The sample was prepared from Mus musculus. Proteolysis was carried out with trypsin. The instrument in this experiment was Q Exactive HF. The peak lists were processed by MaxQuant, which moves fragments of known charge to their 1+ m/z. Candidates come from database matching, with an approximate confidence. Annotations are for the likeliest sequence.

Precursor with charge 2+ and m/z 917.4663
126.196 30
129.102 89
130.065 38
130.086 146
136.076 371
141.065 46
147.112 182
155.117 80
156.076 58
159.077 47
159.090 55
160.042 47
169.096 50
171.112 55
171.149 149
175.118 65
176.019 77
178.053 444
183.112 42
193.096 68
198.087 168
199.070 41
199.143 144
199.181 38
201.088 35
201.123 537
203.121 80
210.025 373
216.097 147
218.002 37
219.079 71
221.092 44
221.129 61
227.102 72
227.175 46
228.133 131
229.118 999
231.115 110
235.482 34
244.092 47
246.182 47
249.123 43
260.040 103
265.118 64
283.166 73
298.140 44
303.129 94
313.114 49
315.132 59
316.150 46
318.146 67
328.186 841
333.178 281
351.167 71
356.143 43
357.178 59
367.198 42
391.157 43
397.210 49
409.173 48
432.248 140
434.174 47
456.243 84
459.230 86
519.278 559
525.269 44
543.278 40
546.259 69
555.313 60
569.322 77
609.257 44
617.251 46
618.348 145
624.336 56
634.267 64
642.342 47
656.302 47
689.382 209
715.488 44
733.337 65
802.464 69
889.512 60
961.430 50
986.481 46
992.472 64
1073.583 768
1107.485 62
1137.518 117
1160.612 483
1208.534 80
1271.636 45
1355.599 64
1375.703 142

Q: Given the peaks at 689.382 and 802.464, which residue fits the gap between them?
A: The gap is 113.082, which matches leucine or isoleucine (L/I), residue mass 113.084.

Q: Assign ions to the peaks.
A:
229.118: b(2)
328.186: b(3)
1073.583: y(11)
519.278: y(5)
201.123: a(2)
1160.612: y(12)
333.178: y(3)
689.382: y(7)
147.112: y(1)
198.087: internal SQ-H2O
216.097: internal SQ
130.086: y(1)-NH3
618.348: y(6)
1375.703: y(14)
432.248: y(4)
231.115: internal VM
303.129: internal SQS
129.102: y(1)-H2O
459.230: b(4)
456.243: internal PSSLA
203.121: internal VM-CO
219.079: internal MS
546.259: b(5)
802.464: y(8)
318.146: internal VMS
889.512: y(9)
555.313: internal PSSLAV
171.112: internal AV
656.302: b(6)-H2O
316.150: y(3)-NH3
1271.636: y(13)-NH3

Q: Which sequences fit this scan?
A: DIVMSQSPSSLAVSVGEK [0.99]

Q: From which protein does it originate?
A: ENSMUSG00000076577 protein (Igkv8-30, Q52L64), residues 21 to 38 (shared; other genes: 2).

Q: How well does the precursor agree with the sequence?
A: That is an error of -0.5 ppm, since the calculated m/z is 917.4668.